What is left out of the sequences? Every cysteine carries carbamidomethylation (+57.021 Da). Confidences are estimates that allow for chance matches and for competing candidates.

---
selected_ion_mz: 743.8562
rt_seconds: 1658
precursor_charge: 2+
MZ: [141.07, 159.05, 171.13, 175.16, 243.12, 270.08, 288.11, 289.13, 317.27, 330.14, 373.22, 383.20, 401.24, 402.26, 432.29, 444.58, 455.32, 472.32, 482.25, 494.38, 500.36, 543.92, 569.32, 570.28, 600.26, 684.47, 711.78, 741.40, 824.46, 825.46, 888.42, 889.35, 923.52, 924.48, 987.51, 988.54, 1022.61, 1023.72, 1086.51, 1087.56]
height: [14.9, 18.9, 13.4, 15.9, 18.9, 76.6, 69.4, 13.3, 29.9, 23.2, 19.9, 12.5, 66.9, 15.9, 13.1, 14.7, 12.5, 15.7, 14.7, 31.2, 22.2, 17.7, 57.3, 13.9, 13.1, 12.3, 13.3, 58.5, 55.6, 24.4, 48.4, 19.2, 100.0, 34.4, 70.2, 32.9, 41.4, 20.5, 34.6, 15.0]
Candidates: {"ASELVVM(ox)GDHDAAR": "near certain, 99%"}
Modifications: oxidation on M7
Calculated monoisotopic mass: 1485.6882 Da
Matched intensity: 68%
Cleavages seen: 11 of 13
Fragment annotation:
ion	m/z
y1 +R	175.16
y3 +AA	317.27
y4 +D	432.29
y5 +H	569.32
y6 +D	684.47
y7 +G	741.40
y8 +M(ox)	888.42
y9 +V	987.51
y9^2	494.38
y10 +V	1086.51
y10^2	543.92
y11^2 +L	600.26
b2 +AS	159.05
b3 +E	288.11
b4 +L	401.24
b5 +V	500.36
b2-H2O	141.07
b3-H2O	270.08
b4-H2O	383.20
b5-H2O	482.25
a4	373.22
a5	472.32
b4 13C	402.26
y5 13C	570.28
y8 13C	889.35
y9 13C	988.54
y10 13C	1087.56

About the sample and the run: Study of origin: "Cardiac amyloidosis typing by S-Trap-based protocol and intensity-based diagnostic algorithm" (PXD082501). The analysed material came from Homo sapiens. Sample conditions: material: endomyocardial biopsy, amyloid-rich microdissected area; clinical group: cardiac amyloidosis; extract: S-Trap tryptic digest. Protease for the digest: trypsin. MS2 spectra: HCD, acquired on Orbitrap Fusion. Fragments were measured at unit resolution, so match them within 0.5 m/z.